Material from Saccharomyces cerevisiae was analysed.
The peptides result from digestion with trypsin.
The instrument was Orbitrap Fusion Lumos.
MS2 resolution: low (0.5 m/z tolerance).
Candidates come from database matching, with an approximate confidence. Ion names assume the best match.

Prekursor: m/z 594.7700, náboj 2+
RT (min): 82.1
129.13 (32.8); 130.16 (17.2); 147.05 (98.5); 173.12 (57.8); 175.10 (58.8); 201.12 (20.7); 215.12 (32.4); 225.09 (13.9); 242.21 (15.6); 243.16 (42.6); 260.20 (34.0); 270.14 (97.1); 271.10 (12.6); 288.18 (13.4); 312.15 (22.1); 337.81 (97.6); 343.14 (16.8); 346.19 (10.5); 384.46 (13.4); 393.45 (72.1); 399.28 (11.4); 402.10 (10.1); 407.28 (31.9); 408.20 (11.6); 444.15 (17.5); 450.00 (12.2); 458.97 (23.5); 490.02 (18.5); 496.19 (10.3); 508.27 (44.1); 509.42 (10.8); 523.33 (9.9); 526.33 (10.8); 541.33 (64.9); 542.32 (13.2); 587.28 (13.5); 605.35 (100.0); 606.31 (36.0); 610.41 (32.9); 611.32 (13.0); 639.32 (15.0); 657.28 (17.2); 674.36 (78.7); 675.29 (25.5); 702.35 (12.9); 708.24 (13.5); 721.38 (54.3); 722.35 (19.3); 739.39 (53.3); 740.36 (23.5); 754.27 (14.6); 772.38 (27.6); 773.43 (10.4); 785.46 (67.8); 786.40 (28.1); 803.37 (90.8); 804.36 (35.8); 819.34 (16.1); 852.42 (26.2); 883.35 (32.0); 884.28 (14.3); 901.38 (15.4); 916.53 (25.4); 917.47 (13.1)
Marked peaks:
- y_3 +M[Oxidation]LK, 407.28
- y_4 +T, 508.27
- y_5 +P, 605.35
- y_6 +S[Phospho], 772.38
- y_7 +E, 901.38
- b_2 +SS, 175.10
- b_3 +L, 288.18
- y_1-H2O, 129.13
- y_2-H2O, 242.21
- y_6-H3PO4, 674.36
- y_6-H3PO4^2, 337.81
- y_7-H3PO4, 803.37
- y_8-H3PO4, 916.53
- b_3-H2O, 270.14
- b_4-H2O, 399.28
- a_2 or y_1, 147.05
- y_2 or a_3, 260.20
- a_7 or y_6-H2O, 754.27
- y_3 13C, 408.20
- y_4 13C, 509.42
- y_5 13C, 606.31
- y_6-H3PO4 13C, 675.29
- y_6 13C, 773.43
- y_7-H3PO4 13C, 804.36
- y_8-H3PO4 13C, 917.47
Peptide call: SSLES[Phospho]PTM[Oxidation]LK
Conf.: good
Also possible: SSLESPT[Phospho]M[Oxidation]LK (speculative)
Localization is not certain.
PTMs: phosphorylation on S5 and oxidation on M8
Intensity explained: 51%
Bonds covered: 6 of 9
Protein: Regulator of calcineurin 2 (RCN2, Q12044)
Order taken from the database: M8-K10